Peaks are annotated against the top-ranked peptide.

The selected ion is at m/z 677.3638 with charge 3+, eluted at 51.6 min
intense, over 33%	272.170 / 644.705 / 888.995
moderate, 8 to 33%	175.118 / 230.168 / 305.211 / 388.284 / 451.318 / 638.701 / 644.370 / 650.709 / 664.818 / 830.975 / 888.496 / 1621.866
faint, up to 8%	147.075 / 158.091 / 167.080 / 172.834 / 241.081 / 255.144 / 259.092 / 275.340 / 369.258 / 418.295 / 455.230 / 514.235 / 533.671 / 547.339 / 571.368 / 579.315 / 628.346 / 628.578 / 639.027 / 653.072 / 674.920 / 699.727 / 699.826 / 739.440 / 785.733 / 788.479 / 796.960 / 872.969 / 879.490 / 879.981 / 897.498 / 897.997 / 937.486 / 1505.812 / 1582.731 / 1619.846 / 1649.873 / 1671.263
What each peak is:
175.12: y1
272.17: y2
418.30: b1
547.34: b2
788.48: b4
674.92: b6 2+
739.44: b7 2+
158.09: y1-NH3
255.14: y2-NH3
455.23: y4-H3PO4
830.98: b9-H3PO4 2+
644.71: parent-H3PO4 3+
305.21: whole tag
Candidates:
* [TMTpro]-IEQLQK[TMTpro]ENS[Phospho]PR - 0.99
Share of listed intensity explained: 43%; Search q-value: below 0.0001

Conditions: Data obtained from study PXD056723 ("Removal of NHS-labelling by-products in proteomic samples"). Organisms in this study: Homo sapiens and Bos taurus. Experimental condition: strain: Expi293; material: cell line tryptic peptides; treatment: pooled quench conditions; extract: phosphopeptide enriched (Zr IMAC); pooled channels: Tris, hydroxylamine, methylamine quench. Enzyme: trypsin. The peptide ions were fragmented by HCD; the mass spectrometer was Orbitrap Ascend.